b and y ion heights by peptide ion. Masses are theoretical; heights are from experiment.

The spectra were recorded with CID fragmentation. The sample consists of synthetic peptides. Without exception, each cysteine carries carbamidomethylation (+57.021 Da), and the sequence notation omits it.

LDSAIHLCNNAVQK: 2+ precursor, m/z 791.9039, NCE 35
275.171 / 5 y2
316.150 / 2 b3
374.240 / 5 y3
375.711 / 1 b7(2+)
387.187 / 7 b4
445.277 / 4 y4
500.271 / 5 b5
542.272 / 37 y9(2+)
559.320 / 4 y5
569.769 / 2 b10(2+)
598.814 / 13 y10(2+)
605.288 / 8 b11(2+)
634.332 / 5 y11(2+)
637.330 / 24 b6
654.822 / 2 b12(2+)
673.363 / 9 y6
677.848 / 100 y12(2+)
718.851 / 3 b13(2+)
735.362 / 6 y13(2+)
750.414 / 27 b7
833.393 / 46 y7
910.445 / 8 b8
946.477 / 50 y8
1024.488 / 4 b9
1083.536 / 73 y9
1138.531 / 5 b10
1196.620 / 7 y10
1209.568 / 16 b11
1308.636 / 34 b12
1436.695 / 13 b13

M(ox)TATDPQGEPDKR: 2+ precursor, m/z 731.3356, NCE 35
249.090 / 7 b2
303.214 / 24 y2
320.127 / 4 b3
421.175 / 2 b4
463.738 / 9 y8(2+)
515.294 / 15 y4
521.252 / 3 y9(2+)
536.202 / 32 b5
571.775 / 3 y10(2+)
607.294 / 4 y11(2+)
644.336 / 3 y5
657.818 / 4 y12(2+)
701.358 / 16 y6
761.313 / 2 b7
818.335 / 2 b8
926.469 / 100 y8
947.378 / 7 b9
1041.496 / 6 y9
1142.544 / 10 y10
1159.457 / 13 b11
1213.581 / 2 y11
1287.552 / 2 b12
1314.628 / 1 y12

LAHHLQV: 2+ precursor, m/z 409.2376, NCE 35
185.128 / 4 b2
246.145 / 4 y2
286.669 / 2 b5(2+)
317.177 / 10 y5(2+)
322.187 / 3 b3
350.698 / 100 b6(2+)
352.696 / 5 y6(2+)
359.229 / 10 y3
459.246 / 5 b4
496.288 / 3 y4
572.330 / 10 b5
633.347 / 10 y5
700.389 / 7 b6
704.384 / 2 y6